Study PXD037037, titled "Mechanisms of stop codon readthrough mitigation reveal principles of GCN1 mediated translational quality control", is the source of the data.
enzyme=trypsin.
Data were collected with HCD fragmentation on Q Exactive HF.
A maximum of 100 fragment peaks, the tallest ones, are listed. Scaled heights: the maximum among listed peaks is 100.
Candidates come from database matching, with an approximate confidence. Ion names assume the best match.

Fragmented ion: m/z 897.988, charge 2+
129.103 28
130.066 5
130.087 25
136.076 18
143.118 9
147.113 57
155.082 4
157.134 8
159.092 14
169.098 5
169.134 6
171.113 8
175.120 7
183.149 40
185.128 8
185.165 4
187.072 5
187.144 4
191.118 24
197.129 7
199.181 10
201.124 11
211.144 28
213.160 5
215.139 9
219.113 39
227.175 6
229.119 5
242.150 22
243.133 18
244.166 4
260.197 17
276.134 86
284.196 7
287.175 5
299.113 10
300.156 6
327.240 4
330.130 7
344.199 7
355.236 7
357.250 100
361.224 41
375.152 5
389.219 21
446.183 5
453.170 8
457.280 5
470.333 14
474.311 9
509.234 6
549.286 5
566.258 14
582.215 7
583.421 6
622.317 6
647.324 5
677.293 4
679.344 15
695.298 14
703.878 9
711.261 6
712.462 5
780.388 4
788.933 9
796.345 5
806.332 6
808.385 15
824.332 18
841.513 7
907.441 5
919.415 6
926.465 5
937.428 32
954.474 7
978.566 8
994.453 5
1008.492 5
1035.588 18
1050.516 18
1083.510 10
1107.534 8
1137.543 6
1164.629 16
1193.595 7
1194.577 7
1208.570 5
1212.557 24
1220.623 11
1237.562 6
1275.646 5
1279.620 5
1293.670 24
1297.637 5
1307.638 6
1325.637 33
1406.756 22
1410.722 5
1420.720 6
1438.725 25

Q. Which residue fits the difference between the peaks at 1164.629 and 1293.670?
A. The peaks are 129.041 apart, matching glutamate (E) with residue mass 129.043.

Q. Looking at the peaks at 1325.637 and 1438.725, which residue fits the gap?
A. The observed gap, 113.088, agrees with the residue mass of leucine or isoleucine (L/I), 113.084.

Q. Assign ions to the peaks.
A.
| m/z | ion |
|---|---|
| 147.113 | y1 +K |
| 260.197 | y2 +I |
| 357.250 | y3 +P |
| 470.333 | y4 +L |
| 583.421 | y5 +L |
| 712.462 | y6 +E |
| 841.513 | y7 +E |
| 978.566 | y8 +H |
| 1035.588 | y9 +G |
| 1164.629 | y10 +E |
| 1293.670 | y11 +E |
| 1406.756 | y12 +L |
| 703.878 | y12²⁺ |
| 788.933 | y14²⁺ +GL |
| 219.113 | b2 +FA |
| 276.134 | b3 +G |
| 389.219 | b4 +L |
| 954.474 | b9 |
| 1083.510 | b10 +E |
| 1212.557 | b11 +E |
| 1325.637 | b12 +L |
| 1438.725 | b13 +L |
| 129.103 | y1-H2O |
| 130.087 | y1-NH3 |
| 1275.646 | y11-H2O |
| 1307.638 | b12-H2O |
| 1420.720 | b13-H2O |
| 191.118 | a2 |
| 361.224 | a4 |
| 1297.637 | a12 |
| 1410.722 | a13 |
| 143.118 | int GL-CO |
| 171.113 | int GL |
| 183.149 | int LP-CO |
| 187.072 | int EG |
| 199.181 | int LL-CO |
| 211.144 | int LP |
| 215.139 | int LE-CO |
| 227.175 | int LL |
| 242.150 | int AGL |
| 243.133 | int LE |
| 284.196 | int GLL |
| 355.236 | int AGLL |
| 453.170 | int EEGH |
| 509.234 | int HEEL |

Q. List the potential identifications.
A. {"FAGLLEEGHEELLPIK": "almost certain"}

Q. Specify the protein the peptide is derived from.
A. Nucleolar complex protein 3 homolog (C37H5.5, P91136, Caenorhabditis elegans), residues 128 to 143.

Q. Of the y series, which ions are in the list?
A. y1, y2, y3, y4, y5, y6, y7, y8, y9, y10, y11, y12 and y14.